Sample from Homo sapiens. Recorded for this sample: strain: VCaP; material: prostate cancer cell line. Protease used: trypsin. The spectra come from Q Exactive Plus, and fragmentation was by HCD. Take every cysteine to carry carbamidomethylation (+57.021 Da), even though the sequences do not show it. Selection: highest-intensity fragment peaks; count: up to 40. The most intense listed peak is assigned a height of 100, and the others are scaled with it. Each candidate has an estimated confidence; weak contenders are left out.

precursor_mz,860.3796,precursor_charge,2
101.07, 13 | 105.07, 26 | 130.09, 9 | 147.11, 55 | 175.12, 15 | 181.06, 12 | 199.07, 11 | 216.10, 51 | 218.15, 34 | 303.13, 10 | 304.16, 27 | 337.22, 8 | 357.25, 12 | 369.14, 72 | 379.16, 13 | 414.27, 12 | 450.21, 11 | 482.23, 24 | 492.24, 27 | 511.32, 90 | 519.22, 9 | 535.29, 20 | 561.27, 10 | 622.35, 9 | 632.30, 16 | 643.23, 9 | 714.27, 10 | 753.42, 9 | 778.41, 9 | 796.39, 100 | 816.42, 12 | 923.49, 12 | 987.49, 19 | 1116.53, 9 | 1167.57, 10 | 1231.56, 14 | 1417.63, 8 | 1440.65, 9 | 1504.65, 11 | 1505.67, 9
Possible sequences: {"SQSGEDESM(+15.99)NQPGPIK": 0.99}
PTMs: oxidation on M9 | Formula: C68H110N20O30S | Monoisotopic mass: 1718.7417 Da | Precursor mass error: +1.7 ppm | Protein: Peroxisomal ATPase PEX1 (PEX1, O43933) | Protein's organism: Homo sapiens | Observed mass: 1718.745 Da | Residues whose order the peaks leave open: S1-Q2, G4-E5, S8-M9, N10-Q11, P14-I15
Fragment matches: 101.07 Q immonium, 130.09 y1-NH3, 147.11 y1, 199.07 b2-NH3, 216.10 b2, 303.13 b3, 357.25 y3, 414.27 y4, 511.32 y5, 622.35 y6-NH3, 753.42 y7, 923.49 y9-CH4SO, 987.49 y9, 1116.53 y10, 1167.57 y11-CH4SO, 1231.56 y11, 1417.63 y13, 1440.65 y14-CH4SO, 1504.65 y14